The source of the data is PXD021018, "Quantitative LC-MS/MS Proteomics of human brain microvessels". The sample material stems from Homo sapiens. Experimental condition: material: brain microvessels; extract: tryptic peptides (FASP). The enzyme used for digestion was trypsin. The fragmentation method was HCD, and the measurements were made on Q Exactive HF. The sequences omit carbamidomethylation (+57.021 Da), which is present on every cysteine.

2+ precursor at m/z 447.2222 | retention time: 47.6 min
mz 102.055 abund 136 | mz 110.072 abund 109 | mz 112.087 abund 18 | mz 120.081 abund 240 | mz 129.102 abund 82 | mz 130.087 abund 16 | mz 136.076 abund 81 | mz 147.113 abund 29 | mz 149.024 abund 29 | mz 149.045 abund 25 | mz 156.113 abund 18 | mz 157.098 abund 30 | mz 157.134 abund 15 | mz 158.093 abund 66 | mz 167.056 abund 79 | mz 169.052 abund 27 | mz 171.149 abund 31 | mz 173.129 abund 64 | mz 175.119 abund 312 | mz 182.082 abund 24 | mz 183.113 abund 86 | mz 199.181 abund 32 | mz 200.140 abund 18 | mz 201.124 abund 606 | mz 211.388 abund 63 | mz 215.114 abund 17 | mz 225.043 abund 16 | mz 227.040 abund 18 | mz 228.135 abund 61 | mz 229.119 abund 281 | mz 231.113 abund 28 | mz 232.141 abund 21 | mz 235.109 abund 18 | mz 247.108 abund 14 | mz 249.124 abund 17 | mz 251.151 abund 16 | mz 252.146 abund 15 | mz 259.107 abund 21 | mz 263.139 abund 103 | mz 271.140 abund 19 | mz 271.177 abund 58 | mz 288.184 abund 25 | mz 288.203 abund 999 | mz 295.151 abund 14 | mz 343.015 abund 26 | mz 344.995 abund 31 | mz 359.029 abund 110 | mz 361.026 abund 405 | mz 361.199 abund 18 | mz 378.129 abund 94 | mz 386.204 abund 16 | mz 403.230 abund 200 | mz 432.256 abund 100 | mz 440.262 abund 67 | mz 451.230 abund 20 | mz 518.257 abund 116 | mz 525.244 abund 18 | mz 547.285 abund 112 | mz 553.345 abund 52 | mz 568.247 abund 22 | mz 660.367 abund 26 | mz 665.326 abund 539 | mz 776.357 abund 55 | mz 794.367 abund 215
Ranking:
#1 VEFDDLR (prob. 99%)
Modified residues: none; Elemental formula: C39H60N10O14; Monoisotopic mass: 892.4290 Da; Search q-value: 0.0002; Protein match: Serine/arginine-rich splicing factor 4 (SRSF4, Q08170); Specificity: one end was not made by the enzyme; Order taken from the database: none
Peak annotations:
mz 102.055 abund 136 [immonium E] | mz 110.072 abund 109 [?] | mz 112.087 abund 18 [immonium R-NH3] | mz 120.081 abund 240 [immonium F] | mz 129.102 abund 82 [?] | mz 130.087 abund 16 [?] | mz 136.076 abund 81 [?] | mz 147.113 abund 29 [?] | mz 149.024 abund 29 [?] | mz 149.045 abund 25 [?] | mz 156.113 abund 18 [?] | mz 157.098 abund 30 [?] | mz 157.134 abund 15 [?] | mz 158.093 abund 66 [y1-NH3] | mz 167.056 abund 79 [?] | mz 169.052 abund 27 [?] | mz 171.149 abund 31 [?] | mz 173.129 abund 64 [?] | mz 175.119 abund 312 [y1] | mz 182.082 abund 24 [?] | mz 183.113 abund 86 [?] | mz 199.181 abund 32 [?] | mz 200.140 abund 18 [?] | mz 201.124 abund 606 [a2] | mz 211.388 abund 63 [?] | mz 215.114 abund 17 [?] | mz 225.043 abund 16 [?] | mz 227.040 abund 18 [?] | mz 228.135 abund 61 [?] | mz 229.119 abund 281 [b2] | mz 231.113 abund 28 [?] | mz 232.141 abund 21 [?] | mz 235.109 abund 18 [?] | mz 247.108 abund 14 [?] | mz 249.124 abund 17 [?] | mz 251.151 abund 16 [?] | mz 252.146 abund 15 [?] | mz 259.107 abund 21 [?] | mz 263.139 abund 103 [?] | mz 271.140 abund 19 [?] | mz 271.177 abund 58 [y2-NH3] | mz 288.184 abund 25 [?] | mz 288.203 abund 999 [y2] | mz 295.151 abund 14 [?] | mz 343.015 abund 26 [?] | mz 344.995 abund 31 [?] | mz 359.029 abund 110 [?] | mz 361.026 abund 405 [?] | mz 361.199 abund 18 [?] | mz 378.129 abund 94 [FDD internal] | mz 386.204 abund 16 [y3-NH3] | mz 403.230 abund 200 [y3] | mz 432.256 abund 100 [?] | mz 440.262 abund 67 [?] | mz 451.230 abund 20 [?] | mz 518.257 abund 116 [y4] | mz 525.244 abund 18 [?] | mz 547.285 abund 112 [?] | mz 553.345 abund 52 [?] | mz 568.247 abund 22 [?] | mz 660.367 abund 26 [?] | mz 665.326 abund 539 [y5] | mz 776.357 abund 55 [y6-H2O] | mz 794.367 abund 215 [y6]